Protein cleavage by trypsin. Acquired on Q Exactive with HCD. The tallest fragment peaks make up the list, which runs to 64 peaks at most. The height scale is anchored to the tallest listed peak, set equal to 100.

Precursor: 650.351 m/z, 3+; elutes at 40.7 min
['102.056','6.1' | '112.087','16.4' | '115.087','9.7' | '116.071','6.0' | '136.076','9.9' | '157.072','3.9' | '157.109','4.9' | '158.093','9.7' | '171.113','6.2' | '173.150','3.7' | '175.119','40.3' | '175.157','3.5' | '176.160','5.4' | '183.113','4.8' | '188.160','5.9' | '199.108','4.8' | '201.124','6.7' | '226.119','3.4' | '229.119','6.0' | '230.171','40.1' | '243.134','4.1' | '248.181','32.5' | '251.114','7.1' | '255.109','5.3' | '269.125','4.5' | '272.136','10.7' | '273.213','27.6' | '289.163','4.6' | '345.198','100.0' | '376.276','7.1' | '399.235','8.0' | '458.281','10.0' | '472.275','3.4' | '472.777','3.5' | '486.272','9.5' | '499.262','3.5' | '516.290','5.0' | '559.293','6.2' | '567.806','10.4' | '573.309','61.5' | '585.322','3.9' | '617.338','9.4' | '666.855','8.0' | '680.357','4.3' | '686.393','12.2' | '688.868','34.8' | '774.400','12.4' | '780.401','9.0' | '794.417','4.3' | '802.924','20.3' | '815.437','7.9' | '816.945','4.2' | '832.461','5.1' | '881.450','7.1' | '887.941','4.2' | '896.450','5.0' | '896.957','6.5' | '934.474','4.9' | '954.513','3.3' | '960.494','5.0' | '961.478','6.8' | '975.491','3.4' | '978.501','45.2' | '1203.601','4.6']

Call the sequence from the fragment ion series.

The neutral mass calculated from the precursor m/z 650.351 and charge 3+ is 1948.031 Da.

Stepping through the y ions from the C-terminus, beginning from water plus a proton (19.018):
y1 175.119: +156.101 = R
y2 289.163: +114.044 = N
y4 516.290: +227.127 = maybe A + R, or L/I + N, or Q + V; order not shown
y5 617.338: +101.048 = T
y6 780.401: +163.063 = Y
y7 881.450: +101.049 = T
y8 978.501: +97.051 = P
End of the y ladder to MH+: 970.54 = an open gap

From the N-terminus, the b series, with one proton (1.007) as its origin:
b1 345.198: +344.191 = a gap consistent with D, after taking off the terminal +229.16
b2 458.281: +113.083 = L/I
b3 573.309: +115.028 = D
b4 686.393: +113.084 = L/I
b5 815.437: +129.044 = E

Between the cleavages of b 815.437 and y 978.501, by the precursor mass: 156.11 = R

These singly charged ions give only part of the sequence: {344.191}LDLERPTYT{227.127}NR. Any L could be I.

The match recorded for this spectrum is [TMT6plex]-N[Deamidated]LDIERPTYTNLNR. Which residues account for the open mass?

344.191 Da is [TMT6plex]-N[Deamidated], whose residues add up to 344.190.
227.127 Da is NL, whose residues add up to 227.127.
The whole peptide comes to 1948.022 Da, against 1948.031 measured.

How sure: 99%
Matched peaks:
102.056	imm. E
112.087	imm. R-NH3
136.076	imm. Y
157.109	y1-H2O
158.093	y1-NH3
171.113	internal-PT-CO
175.119	y1
199.108	internal-PT
201.124	internal-LD-CO
229.119	internal-LD
230.171	cleaved tag
243.134	internal-IE
272.136	y2-NH3
289.163	y2
345.198	b1
399.235	internal-IER
458.281	b2
486.272	b6++
499.262	y4-NH3
516.290	y4
559.293	y9-NH3++
567.806	y9++
573.309	b3
585.322	b8++
617.338	y5
666.855	b9++
680.357	y11-NH3++
686.393	b4
688.868	y11++
774.400	b11++
780.401	y6
794.417	y13-NH3++
802.924	y13++
815.437	b5
881.450	y7
954.513	b6-NH3
960.494	y8-H2O
961.478	y8-NH3
978.501	y8